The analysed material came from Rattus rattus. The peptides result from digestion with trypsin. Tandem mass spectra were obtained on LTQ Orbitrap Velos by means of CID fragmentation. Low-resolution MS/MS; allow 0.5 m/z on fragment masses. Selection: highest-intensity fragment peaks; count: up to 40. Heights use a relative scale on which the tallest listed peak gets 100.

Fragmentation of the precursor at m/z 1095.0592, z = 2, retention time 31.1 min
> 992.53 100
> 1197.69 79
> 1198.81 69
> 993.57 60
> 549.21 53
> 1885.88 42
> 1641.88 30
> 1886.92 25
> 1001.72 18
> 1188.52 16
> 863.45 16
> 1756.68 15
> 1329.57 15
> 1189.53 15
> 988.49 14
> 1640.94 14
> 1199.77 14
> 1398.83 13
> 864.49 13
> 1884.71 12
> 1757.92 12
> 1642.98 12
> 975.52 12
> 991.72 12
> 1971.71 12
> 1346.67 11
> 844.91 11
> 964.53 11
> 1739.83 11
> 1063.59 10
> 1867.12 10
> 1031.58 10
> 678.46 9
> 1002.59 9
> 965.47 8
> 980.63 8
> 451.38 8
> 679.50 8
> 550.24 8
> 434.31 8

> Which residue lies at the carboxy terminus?
It is lysine (K).

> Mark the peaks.
y1 +K(+304.21) 451.38, y6 1001.72, y8 +PV 1197.69, y12 1640.94, b2 +(+304.21)-ED 549.21, b3 +E 678.46, b5 +NA 863.45, b6 +E 992.53, b8 +PV 1188.52, b10 +GT 1346.67, b6-NH3 975.52, b10-NH3 1329.57, a6 964.53, b2 M+1 550.24, b6 M+1 993.57, y6 M+1 1002.59, b8 M+1 1189.53, y8 M+1 1198.81

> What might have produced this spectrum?
#1 (+304.21)-EDENAEPVGTTYQK(+304.21) [99%]